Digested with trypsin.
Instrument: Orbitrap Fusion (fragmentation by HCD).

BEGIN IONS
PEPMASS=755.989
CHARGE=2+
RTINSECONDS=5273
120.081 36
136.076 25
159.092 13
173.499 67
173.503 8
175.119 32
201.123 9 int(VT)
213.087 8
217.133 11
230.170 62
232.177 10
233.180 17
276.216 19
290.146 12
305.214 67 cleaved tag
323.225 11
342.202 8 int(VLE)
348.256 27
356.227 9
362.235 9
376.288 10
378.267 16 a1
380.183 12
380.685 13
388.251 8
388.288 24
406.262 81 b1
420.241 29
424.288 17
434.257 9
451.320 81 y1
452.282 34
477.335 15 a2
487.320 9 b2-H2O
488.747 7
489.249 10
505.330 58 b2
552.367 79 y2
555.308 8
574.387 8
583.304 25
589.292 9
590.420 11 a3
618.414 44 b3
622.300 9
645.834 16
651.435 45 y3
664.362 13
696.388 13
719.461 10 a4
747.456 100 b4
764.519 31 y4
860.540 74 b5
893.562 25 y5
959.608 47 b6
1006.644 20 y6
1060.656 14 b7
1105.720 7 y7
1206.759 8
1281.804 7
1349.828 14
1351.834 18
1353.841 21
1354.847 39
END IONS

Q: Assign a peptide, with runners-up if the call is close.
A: (tmtpro)-TVLELVTK(tmtpro) (confidence 0.99)

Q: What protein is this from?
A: 2 ' -5 ' oligoadenylate synthetase 1F (Oas1f, Q5MYW8), residues 258 to 265; number of other genes with the same peptide: 1.